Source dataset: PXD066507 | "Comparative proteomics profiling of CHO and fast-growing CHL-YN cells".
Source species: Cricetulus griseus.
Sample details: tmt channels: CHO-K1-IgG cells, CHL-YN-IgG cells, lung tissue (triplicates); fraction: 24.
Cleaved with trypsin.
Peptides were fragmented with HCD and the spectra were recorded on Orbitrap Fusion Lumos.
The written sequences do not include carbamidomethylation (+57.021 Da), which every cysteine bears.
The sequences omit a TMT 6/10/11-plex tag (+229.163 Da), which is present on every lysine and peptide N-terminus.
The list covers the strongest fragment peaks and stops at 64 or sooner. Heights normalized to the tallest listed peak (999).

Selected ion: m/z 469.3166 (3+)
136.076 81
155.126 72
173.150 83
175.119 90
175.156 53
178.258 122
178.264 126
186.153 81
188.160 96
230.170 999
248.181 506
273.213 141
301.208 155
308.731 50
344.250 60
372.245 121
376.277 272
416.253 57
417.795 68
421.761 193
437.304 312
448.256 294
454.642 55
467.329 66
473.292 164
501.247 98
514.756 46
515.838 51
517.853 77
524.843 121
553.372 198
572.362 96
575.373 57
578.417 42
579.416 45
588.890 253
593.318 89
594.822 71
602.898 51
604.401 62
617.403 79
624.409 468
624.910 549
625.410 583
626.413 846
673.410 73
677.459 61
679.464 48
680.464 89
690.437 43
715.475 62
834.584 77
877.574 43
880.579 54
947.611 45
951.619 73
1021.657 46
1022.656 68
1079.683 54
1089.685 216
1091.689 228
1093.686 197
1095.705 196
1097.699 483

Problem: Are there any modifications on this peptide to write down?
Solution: No modification to report.

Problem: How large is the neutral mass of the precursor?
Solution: Applying (m/z − 1.00728) × 3 yields 1404.928 Da.

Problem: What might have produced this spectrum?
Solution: AATVTKK
ID confidence: 0.99

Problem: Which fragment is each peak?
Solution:
376.28: y1
834.58: y3
417.80: y3^2
467.33: y4^2
517.85: y5^2
553.37: y6^2
301.21: b1
372.25: b2
473.29: b3
572.36: b4
673.41: b5
515.84: b6^2
273.21: a1
344.25: a2
230.17: tag ion

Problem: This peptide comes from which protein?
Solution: Chromodomain-helicase-DNA-binding protein 4 (Chd4, A0A9J7GE95), residues 1760 to 1766; the same sequence is also encoded elsewhere (other genes: 1).

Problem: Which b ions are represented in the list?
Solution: b1, b2, b3, b4, b5 and b6.

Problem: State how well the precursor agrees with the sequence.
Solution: The error is +0.5 ppm, given a calculated m/z of 469.3164.